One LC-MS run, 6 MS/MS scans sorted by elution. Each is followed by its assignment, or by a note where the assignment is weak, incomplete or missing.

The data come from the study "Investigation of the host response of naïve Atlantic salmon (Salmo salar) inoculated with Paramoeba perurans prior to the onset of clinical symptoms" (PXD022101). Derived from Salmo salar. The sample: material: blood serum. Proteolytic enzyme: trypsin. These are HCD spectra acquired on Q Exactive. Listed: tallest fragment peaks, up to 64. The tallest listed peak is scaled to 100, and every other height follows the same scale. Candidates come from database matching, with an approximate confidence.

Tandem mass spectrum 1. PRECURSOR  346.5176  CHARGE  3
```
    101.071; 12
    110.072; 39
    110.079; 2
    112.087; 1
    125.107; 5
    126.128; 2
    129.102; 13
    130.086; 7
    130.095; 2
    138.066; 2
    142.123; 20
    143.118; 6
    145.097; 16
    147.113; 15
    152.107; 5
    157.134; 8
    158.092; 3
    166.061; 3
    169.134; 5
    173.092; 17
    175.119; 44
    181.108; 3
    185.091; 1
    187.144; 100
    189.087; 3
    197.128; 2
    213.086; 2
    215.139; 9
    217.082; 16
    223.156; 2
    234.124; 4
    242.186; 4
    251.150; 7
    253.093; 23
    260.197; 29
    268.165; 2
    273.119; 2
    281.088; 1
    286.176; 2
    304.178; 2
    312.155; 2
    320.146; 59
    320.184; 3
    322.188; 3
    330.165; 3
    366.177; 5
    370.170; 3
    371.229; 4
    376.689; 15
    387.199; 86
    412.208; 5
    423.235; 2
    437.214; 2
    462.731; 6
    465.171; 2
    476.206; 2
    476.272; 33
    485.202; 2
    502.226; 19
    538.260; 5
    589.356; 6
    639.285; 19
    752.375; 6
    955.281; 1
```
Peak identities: 110.072: imm. H | 112.087: imm. R-NH3 | 145.097: int(TA-CO) | 158.092: y1-NH3 | 173.092: int(TA) | 175.119: y1 | 185.091: int(DP-CO) | 187.144: a2 | 197.128: b2-H2O | 213.086: int(DP) | 215.139: b2 | 223.156: int(LH-CO) | 251.150: int(LH) | 253.093: int(HD) | 268.165: b3-H2O | 273.119: y2-NH3 | 286.176: b3 | 320.146: y5++ | 322.188: int(ALH) | 366.177: int(LHD) | 370.170: y3-NH3 | 376.689: y6++ | 387.199: y3 | 412.208: y7++ | 423.235: int(TALH) | 437.214: int(ALHD) | 462.731: y8++ | 465.171: int(HDPD) | 485.202: y4-NH3 | 502.226: y4 | 639.285: y5 | 752.375: y6
ID: LTALHDPDR
Confidence: leaning, 75%
Other possibilities: none

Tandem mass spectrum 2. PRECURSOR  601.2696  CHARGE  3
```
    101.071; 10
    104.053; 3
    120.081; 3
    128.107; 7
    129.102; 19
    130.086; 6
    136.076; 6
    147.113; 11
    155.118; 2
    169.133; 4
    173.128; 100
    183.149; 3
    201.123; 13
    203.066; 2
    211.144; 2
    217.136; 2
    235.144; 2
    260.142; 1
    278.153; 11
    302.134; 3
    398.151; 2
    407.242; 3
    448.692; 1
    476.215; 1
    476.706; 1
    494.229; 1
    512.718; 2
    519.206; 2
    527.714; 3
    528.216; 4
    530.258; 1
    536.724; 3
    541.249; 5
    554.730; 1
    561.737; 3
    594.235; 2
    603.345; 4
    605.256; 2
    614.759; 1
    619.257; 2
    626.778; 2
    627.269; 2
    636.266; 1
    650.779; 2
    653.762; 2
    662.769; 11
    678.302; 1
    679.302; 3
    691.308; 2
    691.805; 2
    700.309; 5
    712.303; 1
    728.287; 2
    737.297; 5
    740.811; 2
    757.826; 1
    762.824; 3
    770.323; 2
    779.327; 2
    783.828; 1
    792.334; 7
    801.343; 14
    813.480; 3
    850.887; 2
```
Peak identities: 101.071: imm. Q | 104.053: imm. M | 129.102: y1-H2O | 130.086: y1-NH3 | 147.113: y1 | 173.128: a2 | 201.123: b2 | 203.066: int(SD) | 260.142: y2-H2O | 278.153: y2 | 302.134: int(VSD) | 476.215: y4-H2O | 494.229: y4 | 594.235: y10++ | 605.256: y5-NH3 | 650.779: y11++ | 679.302: y6 | 691.308: y12-H2O++ | 691.805: y12-NH3++ | 700.309: y12++ | 757.826: y13++ | 792.334: y14-H2O++ | 801.343: y14++
ID: TVSDVLDQQVGQTDMK and a calcium ion in place of two protons (+37.947 Da), position not fixed by the fragments
Confidence: fairly confident, 90%
Other possibilities: none

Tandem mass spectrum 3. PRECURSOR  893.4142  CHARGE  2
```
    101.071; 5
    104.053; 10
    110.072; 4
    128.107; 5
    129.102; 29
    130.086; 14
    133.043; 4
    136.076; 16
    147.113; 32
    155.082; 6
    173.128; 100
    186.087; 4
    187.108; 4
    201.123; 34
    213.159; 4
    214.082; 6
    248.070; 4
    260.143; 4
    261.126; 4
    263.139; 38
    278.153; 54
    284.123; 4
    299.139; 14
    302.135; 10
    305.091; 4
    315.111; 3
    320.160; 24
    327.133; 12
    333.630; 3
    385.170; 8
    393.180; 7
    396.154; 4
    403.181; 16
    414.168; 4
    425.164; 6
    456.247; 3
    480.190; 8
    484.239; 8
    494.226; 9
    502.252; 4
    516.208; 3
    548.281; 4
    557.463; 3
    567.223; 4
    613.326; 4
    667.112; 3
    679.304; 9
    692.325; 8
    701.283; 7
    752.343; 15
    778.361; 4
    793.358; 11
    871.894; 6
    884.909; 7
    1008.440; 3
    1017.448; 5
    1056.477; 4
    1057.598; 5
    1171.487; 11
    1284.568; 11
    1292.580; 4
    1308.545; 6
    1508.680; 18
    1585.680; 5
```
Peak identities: 101.071: imm. Q | 104.053: imm. M | 129.102: y1-H2O | 130.086: y1-NH3 | 147.113: y1 | 173.128: a2 | 186.087: int(GQ) | 187.108: int(VS) | 201.123: b2 | 213.159: int(VL) | 260.143: y2-H2O | 261.126: y2-NH3 | 278.153: y2 | 284.123: int(VSD-H2O) | 302.135: int(VSD) | 385.170: b4-H2O | 393.180: y3 | 403.181: b4 | 484.239: b5-H2O | 494.226: y4 | 502.252: b5 | 679.304: y6 | 692.325: y12++ | 752.343: b7 | 793.358: y14++ | 884.909: parent-NH3++ | 1171.487: y10 | 1284.568: y11 | 1508.680: b14
ID: TVSDVLDQQVGQTDMK with a sodium ion in place of a proton (+21.982 Da); the site is not settled
Confidence: fairly confident, 90%
Other possibilities: none

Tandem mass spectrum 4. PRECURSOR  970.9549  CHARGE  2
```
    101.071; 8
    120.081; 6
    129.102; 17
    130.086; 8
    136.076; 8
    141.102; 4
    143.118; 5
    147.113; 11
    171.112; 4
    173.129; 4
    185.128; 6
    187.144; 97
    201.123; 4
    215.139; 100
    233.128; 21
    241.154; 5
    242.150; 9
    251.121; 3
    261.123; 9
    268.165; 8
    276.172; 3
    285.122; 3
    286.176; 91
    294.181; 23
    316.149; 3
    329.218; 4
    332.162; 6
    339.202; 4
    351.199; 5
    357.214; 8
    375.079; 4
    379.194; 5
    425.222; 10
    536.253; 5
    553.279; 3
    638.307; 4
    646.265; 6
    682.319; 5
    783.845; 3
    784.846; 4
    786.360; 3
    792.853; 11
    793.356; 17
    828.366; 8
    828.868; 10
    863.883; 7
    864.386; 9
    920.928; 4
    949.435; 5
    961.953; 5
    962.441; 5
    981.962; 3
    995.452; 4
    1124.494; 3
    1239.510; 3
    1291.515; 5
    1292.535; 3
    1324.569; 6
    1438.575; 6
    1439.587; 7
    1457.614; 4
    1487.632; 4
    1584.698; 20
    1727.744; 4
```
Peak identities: 101.071: imm. Q | 120.081: imm. F | 129.102: y1-H2O | 130.086: y1-NH3 | 136.076: imm. Y | 147.113: y1 | 185.128: int(LA) | 187.144: a2 | 215.139: b2 | 233.128: int(PY-CO) | 261.123: int(PY) | 268.165: b3-H2O | 276.172: y2-H2O | 286.176: b3 | 294.181: y2 | 329.218: a4 | 332.162: int(APY) | 339.202: b4-H2O | 357.214: b4 | 425.222: y3 | 536.253: y4-NH3 | 553.279: y4 | 783.845: y12-H2O++ | 792.853: y12++ | 793.356: y12++ 13C | 828.366: y13++ | 828.868: y13++ 13C | 863.883: y14++ | 864.386: y14++ 13C | 961.953: parent-H2O++ | 962.441: parent-NH3++ | 995.452: y7 | 1124.494: y8 | 1324.569: y10 | 1487.632: y11 | 1584.698: y12
ID: TLAAPYAEEYKEQMFK, carrying a sodium ion in place of a proton (+21.982 Da) at an undetermined site
Confidence: fairly confident, 90%
Other possibilities: none

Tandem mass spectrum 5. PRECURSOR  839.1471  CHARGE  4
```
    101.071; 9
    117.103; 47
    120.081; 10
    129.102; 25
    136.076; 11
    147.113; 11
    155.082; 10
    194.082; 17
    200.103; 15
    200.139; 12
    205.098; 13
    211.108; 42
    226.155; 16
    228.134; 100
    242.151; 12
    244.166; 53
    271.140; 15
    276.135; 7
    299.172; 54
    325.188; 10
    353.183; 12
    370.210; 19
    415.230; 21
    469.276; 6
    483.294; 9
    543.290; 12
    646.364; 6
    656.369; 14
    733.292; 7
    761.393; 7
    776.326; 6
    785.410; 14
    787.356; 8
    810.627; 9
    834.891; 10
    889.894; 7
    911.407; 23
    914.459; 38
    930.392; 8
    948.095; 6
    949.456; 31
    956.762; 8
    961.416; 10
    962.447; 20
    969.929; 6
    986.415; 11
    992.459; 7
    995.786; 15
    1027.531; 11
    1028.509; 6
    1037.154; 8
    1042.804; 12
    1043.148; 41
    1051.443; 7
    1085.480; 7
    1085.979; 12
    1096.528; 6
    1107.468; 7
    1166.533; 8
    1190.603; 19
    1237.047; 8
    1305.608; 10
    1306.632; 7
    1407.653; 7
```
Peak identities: 101.071: imm. Q | 129.102: y1-H2O | 136.076: imm. Y | 147.113: y1 | 155.082: int(GP) | 200.103: int(QA) | 200.139: a2 | 211.108: b2-NH3 | 226.155: y2-H2O | 228.134: b2 | 242.151: int(LQ) | 244.166: y2 | 271.140: int(QAA) | 299.172: b3 | 325.188: int(AVGP) | 353.183: b4-NH3 | 370.210: b4 | 415.230: y4 | 469.276: b5 | 543.290: y5 | 656.369: y6 | 785.410: y7 | 834.891: parent-NH3++++ | 914.459: y8 | 962.447: y27+++ | 1027.531: y9 | 1042.804: y30+++ | 1043.148: y30+++ 13C | 1085.480: y20++ | 1085.979: y20++ 13C | 1190.603: y10
ID: VQAAVGPMTESLGEGQGQAAKDYIEELQGNPK and a calcium ion in place of two protons (+37.947 Da), position not fixed by the fragments
Confidence: tentative, 40%
Other possibilities: none

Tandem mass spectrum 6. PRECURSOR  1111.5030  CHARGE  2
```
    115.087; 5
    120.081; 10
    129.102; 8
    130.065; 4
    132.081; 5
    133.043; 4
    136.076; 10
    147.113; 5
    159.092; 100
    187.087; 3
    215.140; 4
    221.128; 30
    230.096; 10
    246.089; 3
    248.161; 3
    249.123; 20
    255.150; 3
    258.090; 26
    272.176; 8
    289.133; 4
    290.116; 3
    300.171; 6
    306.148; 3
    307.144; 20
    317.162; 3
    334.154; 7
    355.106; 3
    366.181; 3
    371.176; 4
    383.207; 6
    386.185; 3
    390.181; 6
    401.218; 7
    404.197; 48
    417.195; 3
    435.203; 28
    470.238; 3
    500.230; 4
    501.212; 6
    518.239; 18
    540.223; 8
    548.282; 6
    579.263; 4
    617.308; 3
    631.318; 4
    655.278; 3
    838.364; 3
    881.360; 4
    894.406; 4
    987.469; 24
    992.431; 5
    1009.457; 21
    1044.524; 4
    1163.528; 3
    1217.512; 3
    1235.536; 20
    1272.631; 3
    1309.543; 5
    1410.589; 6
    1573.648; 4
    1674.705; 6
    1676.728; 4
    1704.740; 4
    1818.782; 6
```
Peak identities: 120.081: imm. F | 129.102: y1-H2O | 133.043: imm. C(cam) | 136.076: imm. Y | 147.113: y1 | 159.092: imm. W | 215.140: int(LT) | 221.128: a2 | 230.096: int(PC[Carbamidomethyl]-CO) | 249.123: b2 | 258.090: int(PC[Carbamidomethyl]) | 272.176: int(WL-CO) | 289.133: y2-H2O | 290.116: y2-NH3 | 300.171: int(WL) | 307.144: y2 | 334.154: int(FW) | 371.176: int(PC[Carbamidomethyl]L) | 383.207: int(WLT-H2O) | 386.185: y3-H2O | 401.218: int(WLT) | 404.197: y3 | 417.195: b3-H2O | 435.203: b3 | 470.238: int(PC[Carbamidomethyl]LV) | 500.230: y4-H2O | 501.212: y4-NH3 | 518.239: y4 | 548.282: b4 | 617.308: y5 | 631.318: b5-H2O | 655.278: y11++ | 894.406: y15++ | 987.469: y8 | 1217.512: b10-H2O | 1235.536: b10 | 1309.543: y11 | 1410.589: y12 | 1573.648: y13 | 1674.705: y14 | 1704.740: b14 | 1818.782: b15
ID: TFWLTYTGQDPC[Carbamidomethyl]LVNPC[Carbamidomethyl]K and a sodium ion in place of a proton (+21.982 Da), position not fixed by the fragments
Confidence: fairly confident, 90%
Other possibilities: none